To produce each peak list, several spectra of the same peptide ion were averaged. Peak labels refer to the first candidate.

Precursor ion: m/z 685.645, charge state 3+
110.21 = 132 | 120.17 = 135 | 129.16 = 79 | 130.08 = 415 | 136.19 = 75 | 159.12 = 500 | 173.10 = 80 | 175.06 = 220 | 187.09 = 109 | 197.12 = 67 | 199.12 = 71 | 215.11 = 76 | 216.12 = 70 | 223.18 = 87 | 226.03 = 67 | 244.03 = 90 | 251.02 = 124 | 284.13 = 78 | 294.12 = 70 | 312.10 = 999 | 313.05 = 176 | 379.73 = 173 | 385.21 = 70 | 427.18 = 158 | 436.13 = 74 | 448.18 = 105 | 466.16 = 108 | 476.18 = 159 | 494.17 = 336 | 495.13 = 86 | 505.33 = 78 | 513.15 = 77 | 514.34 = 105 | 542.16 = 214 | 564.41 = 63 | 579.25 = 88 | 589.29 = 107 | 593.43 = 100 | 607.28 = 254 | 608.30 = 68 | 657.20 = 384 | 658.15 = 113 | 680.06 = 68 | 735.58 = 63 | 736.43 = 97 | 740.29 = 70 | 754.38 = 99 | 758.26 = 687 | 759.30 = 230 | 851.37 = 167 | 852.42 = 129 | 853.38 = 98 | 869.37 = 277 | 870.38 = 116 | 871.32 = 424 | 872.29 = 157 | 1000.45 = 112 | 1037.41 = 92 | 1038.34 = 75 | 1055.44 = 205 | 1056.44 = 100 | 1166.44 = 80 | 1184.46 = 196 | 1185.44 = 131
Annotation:
120.17,imm F
159.12,imm W
175.06,y1
226.03,b2-H2O
244.03,b2
294.12,y2-H2O
312.10,y2
379.73,y6++
427.18,y3
436.13,y7++
466.16,a4
476.18,b4-H2O
494.17,b4
495.13,b4 isotope
542.16,y4
579.25,a5
589.29,b5-H2O
607.28,b5
608.30,b5 isotope
657.20,y5
658.15,y5 isotope
740.29,y6-H2O
754.38,b6
758.26,y6
759.30,y6 isotope
851.37,b7-H2O
869.37,b7
870.38,b7 isotope
871.32,y7
1000.45,y8
1037.41,b8-H2O
1038.34,b8-H2O isotope
1055.44,b8
1056.44,b8 isotope
1166.44,b9-H2O
1184.46,b9
1185.44,b9 isotope
Interpretation: ENLHIFDWELTDDDHR (0.99)
Chemical formula: C90H127N25O31
Backbone bonds with an ion: 13 of 15
Order taken from the database: E1-N2, L3-H4

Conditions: Species of origin: Zea mays. Fragmentation type: HCD. Fragments were measured at unit resolution, so match them within 0.5 m/z.